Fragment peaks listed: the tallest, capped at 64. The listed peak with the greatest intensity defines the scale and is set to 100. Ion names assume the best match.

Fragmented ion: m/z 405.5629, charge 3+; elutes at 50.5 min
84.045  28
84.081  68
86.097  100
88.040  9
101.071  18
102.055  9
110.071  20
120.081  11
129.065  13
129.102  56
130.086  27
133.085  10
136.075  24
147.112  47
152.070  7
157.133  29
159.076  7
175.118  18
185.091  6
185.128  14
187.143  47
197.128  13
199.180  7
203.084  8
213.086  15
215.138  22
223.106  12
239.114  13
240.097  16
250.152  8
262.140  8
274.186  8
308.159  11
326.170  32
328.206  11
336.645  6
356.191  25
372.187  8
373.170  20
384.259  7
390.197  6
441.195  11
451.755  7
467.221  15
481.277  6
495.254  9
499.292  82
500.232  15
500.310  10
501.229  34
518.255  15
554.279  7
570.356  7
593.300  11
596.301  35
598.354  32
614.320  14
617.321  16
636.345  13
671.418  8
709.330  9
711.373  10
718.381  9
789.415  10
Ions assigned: [(147.112, "y1 +K"), (262.140, "y2 +D"), (390.197, "y3 +Q"), (518.255, "y4 +Q"), (617.321, "y5 +V"), (384.259, "b4"), (598.354, "b6 +DV"), (129.102, "y1-H2O"), (130.086, "y1-NH3"), (372.187, "y3-H2O"), (373.170, "y3-NH3"), (501.229, "y4-NH3"), (481.277, "b5-H2O"), (570.356, "a6"), (356.191, "internal VQQ"), (84.045, "immonium Q-NH3"), (84.081, "immonium K-NH3"), (86.097, "immonium L/I"), (88.040, "immonium D"), (101.071, "immonium Q")]
Best hit: KALADVVQQDK
Certainty: secure
Mods: none
Chemical formula: C52H91N15O18
Calculated monoisotopic mass: 1213.6667 Da
Share of listed intensity explained: 44%
Taxon: Saccharomyces cerevisiae

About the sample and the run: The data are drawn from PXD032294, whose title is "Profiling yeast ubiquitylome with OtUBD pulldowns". The sample under study is from Saccharomyces cerevisiae. Conditions of this sample: material: whole cell lysate, affinity pulldown eluate; medium: YPD; time: mid-exponential phase. Protein digestion was performed with trypsin. The instrument used was Q Exactive.